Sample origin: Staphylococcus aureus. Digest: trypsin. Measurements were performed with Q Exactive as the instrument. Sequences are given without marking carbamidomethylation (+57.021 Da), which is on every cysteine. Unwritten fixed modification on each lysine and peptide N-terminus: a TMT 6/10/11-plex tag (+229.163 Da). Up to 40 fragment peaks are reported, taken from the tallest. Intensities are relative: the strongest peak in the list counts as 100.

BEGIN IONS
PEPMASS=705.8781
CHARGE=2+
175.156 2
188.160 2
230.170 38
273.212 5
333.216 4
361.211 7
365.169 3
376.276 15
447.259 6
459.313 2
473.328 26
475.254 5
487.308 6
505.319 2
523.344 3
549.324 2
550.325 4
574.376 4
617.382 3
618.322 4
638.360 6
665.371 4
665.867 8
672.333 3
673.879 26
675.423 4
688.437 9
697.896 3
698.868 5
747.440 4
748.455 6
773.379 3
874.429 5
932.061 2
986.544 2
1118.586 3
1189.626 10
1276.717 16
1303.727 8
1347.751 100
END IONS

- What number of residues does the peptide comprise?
  8 residues long.

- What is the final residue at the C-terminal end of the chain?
  Lysine [K].

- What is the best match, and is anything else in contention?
  1. MNM(+15.99)NTTPK | 0.99

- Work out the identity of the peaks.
  * 230.170 = whole tag
* 473.328 = y2+
* 673.879 = precursor-CH4SO++
* 376.276 = y1+
* 361.211 = b1+
* 447.259 = a2+
* 475.254 = b2+
* 874.429 = b6-CH4SO+
* 574.376 = y3+
* 333.216 = a1+
* 675.423 = y4+
* 773.379 = b5-CH4SO+
* 672.333 = b4-CH4SO+
* 986.544 = y7-CH4SO+

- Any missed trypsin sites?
  None were missed.

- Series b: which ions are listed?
  b1 and b2.

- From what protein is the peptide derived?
  Aminotransferase class I/II-fold pyridoxal phosphate-dependent enzyme (GAY51_07600, A0A6B5I0I7), residues 299 to 306; number of other genes with the same peptide: 17.

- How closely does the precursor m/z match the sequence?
  A theoretical m/z of 705.8779 puts the error at +0.3 ppm.